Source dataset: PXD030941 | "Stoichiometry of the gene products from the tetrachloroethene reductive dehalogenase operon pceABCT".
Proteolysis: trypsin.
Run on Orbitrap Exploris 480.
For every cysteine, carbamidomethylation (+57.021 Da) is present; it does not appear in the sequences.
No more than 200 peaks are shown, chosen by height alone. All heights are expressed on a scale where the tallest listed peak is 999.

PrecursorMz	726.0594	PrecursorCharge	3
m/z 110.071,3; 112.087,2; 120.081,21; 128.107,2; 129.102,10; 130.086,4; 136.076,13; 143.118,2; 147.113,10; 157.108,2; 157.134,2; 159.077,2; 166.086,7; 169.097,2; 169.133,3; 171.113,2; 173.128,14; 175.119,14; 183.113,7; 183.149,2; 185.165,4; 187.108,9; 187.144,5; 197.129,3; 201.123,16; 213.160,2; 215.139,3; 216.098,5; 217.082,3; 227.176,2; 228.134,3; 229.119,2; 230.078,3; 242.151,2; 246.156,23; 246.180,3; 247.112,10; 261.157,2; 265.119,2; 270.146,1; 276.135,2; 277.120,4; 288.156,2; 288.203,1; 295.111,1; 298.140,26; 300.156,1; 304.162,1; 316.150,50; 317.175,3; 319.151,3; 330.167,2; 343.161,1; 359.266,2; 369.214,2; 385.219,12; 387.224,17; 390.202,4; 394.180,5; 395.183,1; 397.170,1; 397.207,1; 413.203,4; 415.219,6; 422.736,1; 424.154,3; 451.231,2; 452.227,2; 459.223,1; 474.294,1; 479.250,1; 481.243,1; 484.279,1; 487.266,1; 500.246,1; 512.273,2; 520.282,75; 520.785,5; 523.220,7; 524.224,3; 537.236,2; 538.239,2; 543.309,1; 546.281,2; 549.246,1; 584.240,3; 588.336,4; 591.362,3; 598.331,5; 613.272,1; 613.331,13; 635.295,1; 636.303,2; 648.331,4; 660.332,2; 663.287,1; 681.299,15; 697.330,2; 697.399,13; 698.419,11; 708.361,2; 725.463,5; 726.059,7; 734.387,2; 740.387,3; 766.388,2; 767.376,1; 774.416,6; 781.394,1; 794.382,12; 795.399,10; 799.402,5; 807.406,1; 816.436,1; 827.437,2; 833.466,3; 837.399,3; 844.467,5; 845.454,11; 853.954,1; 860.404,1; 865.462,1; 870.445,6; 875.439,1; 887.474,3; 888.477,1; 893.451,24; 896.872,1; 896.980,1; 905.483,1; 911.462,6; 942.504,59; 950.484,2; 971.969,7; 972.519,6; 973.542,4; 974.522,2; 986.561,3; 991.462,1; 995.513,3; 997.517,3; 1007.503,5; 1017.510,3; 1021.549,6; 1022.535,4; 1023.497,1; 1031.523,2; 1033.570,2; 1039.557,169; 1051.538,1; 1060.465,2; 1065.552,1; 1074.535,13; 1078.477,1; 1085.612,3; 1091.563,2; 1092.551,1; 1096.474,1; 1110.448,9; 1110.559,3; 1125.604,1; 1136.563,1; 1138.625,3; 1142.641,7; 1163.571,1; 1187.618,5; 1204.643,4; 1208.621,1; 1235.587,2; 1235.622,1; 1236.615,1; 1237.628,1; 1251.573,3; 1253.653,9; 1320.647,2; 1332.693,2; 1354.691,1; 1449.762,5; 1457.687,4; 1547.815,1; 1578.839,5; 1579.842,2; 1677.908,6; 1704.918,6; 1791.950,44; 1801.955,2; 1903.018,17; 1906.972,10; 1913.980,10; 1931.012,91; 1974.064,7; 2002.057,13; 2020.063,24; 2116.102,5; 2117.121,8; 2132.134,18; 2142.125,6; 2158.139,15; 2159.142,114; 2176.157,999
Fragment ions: y1 (175.12); y2 (246.16); y7 (816.44); y8 (887.47); y10 (1091.56); y10 2+ (546.28); y11 (1204.64); y12 (1332.69); y13 2+ (740.39); y14 (1578.84); y15 (1677.91); y16 (1791.95); y17 (1906.97); y18 (2020.06); b3 (385.22); b5 (598.33); b6 (697.40); b7 (844.47); b7 2+ (422.74); b8 (972.52); b9 (1085.61); b9 2+ (543.31); b10 (1142.64); b15 (1704.92); b16 (1801.96); b17 (1931.01); b18 (2002.06); y1-H2O (157.11); y7-NH3 (799.40); y8-NH3 (870.45); y9-NH3 (1017.51); y10-NH3 (1074.54); y11-NH3 (1187.62); b7-NH3 (827.44); b10-NH3 (1125.60); b17-NH3 (1913.98); a17 (1903.02); a18 (1974.06); prec 3+ (726.06); prec (2176.16); immonium R-NH3 (112.09); immonium F (120.08); y8 isotope (888.48); y14 isotope (1579.84)
Likeliest peptide: RLDNVVFQLGFATSRPEAR
Confidence: 0.90
Chemical formula: C96H154N30O28
Precursor error: +0.7 ppm
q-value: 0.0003